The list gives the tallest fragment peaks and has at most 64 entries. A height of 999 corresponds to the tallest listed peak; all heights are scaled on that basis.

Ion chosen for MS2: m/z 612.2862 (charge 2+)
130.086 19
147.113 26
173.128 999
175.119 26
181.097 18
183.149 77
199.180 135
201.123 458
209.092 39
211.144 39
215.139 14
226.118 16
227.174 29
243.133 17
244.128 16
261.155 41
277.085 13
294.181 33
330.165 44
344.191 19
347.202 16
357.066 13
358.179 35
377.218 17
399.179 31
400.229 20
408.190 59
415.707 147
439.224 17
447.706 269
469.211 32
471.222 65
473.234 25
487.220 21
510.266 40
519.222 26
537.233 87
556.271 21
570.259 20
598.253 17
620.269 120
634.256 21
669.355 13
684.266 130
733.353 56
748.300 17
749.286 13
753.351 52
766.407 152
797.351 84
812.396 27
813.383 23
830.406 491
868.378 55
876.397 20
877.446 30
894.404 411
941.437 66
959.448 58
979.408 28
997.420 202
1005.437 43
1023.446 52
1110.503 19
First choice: SLEPLM[Oxidation]EM[Oxidation]NK
Confidence: near certain
Modified residues: oxidation on M6 and oxidation on M8
Monoisotopic mass: 1222.5574 Da
Precursor mass error: +0.4 ppm
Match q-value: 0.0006
Species: Mus musculus
Neutral mass: 1222.558 Da
Order not shown by the fragments: S1-L2
Identified fragments: 130.086 [y1-NH3], 147.113 [y1], 173.128 [a2], 183.149 [internal-PL-CO], 201.123 [b2], 211.144 [internal-PL], 215.139 [internal-LE-CO], 243.133 [internal-LE], 244.128 [y2-NH3], 261.155 [y2], 277.085 [internal-M[Oxidation]E], 330.165 [b3], 344.191 [y3-CH4SO], 358.179 [internal-PLM[Oxidation]], 399.179 [y6^2], 408.190 [y3], 415.707 [y7-CH4SO^2], 447.706 [y7^2], 473.234 [y4-CH4SO], 487.220 [internal-EPLM[Oxidation]], 519.222 [y4-H2O], 537.233 [y4], 620.269 [y5-CH4SO], 634.256 [internal-PLM[Oxidation]EM[Oxidation]], 684.266 [y5], 733.353 [y6-CH4SO], 748.300 [internal-PLM[Oxidation]EM[Oxidation]N], 797.351 [y6], 830.406 [y7-CH4SO], 876.397 [y7-H2O], 894.404 [y7], 959.448 [y8-CH4SO], 1005.437 [y8-H2O], 1023.446 [y8]

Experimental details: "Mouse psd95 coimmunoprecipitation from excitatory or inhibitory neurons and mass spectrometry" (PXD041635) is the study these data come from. The specimen is from Mus musculus. Recorded for this sample: genotype: PSD95-GFP knock-in, Cre in CaMKII excitatory neurons; neuron type: excitatory; extract: GFP nanobody pull-down of PSD95 complexes. The protein sample was treated with trypsin for digestion. The measurements used LTQ as the mass spectrometer and HCD for fragmentation.